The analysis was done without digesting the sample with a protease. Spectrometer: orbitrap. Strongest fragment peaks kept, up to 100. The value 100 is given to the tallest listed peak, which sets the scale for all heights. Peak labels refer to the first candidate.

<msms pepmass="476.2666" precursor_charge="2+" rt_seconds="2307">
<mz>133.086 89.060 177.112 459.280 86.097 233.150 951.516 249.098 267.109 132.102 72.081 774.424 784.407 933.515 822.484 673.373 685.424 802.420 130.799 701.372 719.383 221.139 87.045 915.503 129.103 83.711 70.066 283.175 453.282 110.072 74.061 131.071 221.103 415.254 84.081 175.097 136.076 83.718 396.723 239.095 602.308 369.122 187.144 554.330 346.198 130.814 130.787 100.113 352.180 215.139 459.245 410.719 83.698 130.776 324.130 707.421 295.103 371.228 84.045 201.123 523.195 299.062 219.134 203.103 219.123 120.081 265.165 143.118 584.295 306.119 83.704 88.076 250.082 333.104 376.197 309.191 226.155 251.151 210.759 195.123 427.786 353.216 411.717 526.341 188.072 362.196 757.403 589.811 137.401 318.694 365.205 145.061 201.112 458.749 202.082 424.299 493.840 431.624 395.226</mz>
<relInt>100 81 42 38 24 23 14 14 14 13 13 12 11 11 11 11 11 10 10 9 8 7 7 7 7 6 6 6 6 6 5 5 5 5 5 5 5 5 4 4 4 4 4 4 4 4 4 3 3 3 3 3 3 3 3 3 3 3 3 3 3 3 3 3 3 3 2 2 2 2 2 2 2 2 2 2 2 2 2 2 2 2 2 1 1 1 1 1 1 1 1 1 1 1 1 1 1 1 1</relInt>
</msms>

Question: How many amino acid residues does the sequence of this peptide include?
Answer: It has 9 residues.

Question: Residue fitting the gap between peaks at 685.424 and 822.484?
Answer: Measured gap 137.060 versus residue mass 137.059: a match to histidine (H).

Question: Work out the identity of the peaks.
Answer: [(132.102, "y1+"), (233.150, "y2+"), (685.424, "y7+"), (822.484, "y8+"), (267.109, "b2+"), (324.130, "b3+"), (719.383, "b7+"), (410.719, "b8++"), (215.139, "y2-H2O+"), (249.098, "b2-H2O+"), (306.119, "b3-H2O+"), (602.308, "b6-H2O+"), (701.372, "b7-H2O+"), (802.420, "b8-H2O+"), (283.175, "internal GPK"), (70.066, "imm(P)"), (72.081, "imm(V)"), (74.061, "imm(T)"), (84.045, "imm(E-H2O)"), (84.081, "imm(K-NH3)"), (86.097, "imm(L/I)"), (110.072, "imm(H)")]

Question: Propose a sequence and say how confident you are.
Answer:
- EHGPKAVTI	high, 99%

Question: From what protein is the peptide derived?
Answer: Serum response factor-binding protein 1 (SRFBP1, Q8NEF9), residues 192 to 200.